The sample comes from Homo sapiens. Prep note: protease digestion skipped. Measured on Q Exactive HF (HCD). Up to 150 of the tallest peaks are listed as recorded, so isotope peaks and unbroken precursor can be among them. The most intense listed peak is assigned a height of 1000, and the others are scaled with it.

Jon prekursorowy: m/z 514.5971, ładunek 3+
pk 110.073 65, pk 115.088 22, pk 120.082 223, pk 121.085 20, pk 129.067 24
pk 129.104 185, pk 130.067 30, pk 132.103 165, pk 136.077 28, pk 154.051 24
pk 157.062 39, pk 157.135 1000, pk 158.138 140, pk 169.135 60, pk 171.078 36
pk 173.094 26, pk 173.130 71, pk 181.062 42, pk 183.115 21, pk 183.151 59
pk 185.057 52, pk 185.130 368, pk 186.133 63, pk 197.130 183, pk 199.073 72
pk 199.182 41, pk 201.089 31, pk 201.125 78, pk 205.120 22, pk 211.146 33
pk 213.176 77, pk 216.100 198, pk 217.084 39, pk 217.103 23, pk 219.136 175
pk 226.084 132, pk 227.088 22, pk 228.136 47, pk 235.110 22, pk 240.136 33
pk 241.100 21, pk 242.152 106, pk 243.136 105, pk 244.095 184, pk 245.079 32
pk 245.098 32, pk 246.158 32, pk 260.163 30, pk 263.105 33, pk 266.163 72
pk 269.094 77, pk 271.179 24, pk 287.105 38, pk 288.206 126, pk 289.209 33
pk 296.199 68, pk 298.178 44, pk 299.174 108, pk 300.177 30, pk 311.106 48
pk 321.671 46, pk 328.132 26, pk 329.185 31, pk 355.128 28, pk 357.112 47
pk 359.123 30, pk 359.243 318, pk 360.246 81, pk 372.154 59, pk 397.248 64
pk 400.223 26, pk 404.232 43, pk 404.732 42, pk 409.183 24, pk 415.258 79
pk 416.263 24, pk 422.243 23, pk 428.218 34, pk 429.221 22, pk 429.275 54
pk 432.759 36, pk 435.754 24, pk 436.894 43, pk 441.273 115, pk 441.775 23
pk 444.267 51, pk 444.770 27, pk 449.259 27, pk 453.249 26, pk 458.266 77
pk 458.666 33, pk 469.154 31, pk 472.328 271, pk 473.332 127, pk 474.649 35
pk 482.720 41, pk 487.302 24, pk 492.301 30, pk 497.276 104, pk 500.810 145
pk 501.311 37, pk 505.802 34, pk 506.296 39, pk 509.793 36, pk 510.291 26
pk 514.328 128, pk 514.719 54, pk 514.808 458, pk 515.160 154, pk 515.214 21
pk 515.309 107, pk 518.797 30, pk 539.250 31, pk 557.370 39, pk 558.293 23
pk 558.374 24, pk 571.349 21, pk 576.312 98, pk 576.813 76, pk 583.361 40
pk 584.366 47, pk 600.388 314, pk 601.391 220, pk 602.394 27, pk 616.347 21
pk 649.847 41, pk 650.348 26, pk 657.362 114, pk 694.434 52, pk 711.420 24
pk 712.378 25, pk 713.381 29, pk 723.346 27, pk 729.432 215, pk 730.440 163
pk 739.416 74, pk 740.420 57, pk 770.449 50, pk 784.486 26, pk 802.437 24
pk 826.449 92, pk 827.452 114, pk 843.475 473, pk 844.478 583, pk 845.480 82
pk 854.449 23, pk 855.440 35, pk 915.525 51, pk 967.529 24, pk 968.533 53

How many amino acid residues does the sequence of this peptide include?
The peptide is 13 residues long.

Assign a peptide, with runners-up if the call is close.
NEFDENVHKPISL
Estimated confidence: almost certain, 99%

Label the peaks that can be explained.
120.082 immonium F, 216.100 a2, 244.095 b2, 219.136 y2, 132.103 y1, 226.084 b2-H2O, 576.312 y10++, 201.125 y2-H2O, 576.813 y10++ 13C, 110.073 immonium H, 429.275 y4, 694.434 y6, 649.847 y11++, 557.370 y5, 509.793 y9-H2O++, 245.098 b2 13C, 518.797 y9++, 650.348 y11++ 13C, 510.291 y9-H2O++ 13C, 558.374 y5 13C, 217.103 a2 13C, 227.088 b2-H2O 13C, 121.085 immonium F 13C
Likely co-fragmented peptide: ALNEQIARL (2+), giving 185.130 b2, 288.206 y2, 299.174 b3, 359.243 y3, 428.218 b4, 472.328 y4, 600.388 y5, 729.432 y6, 843.475 y7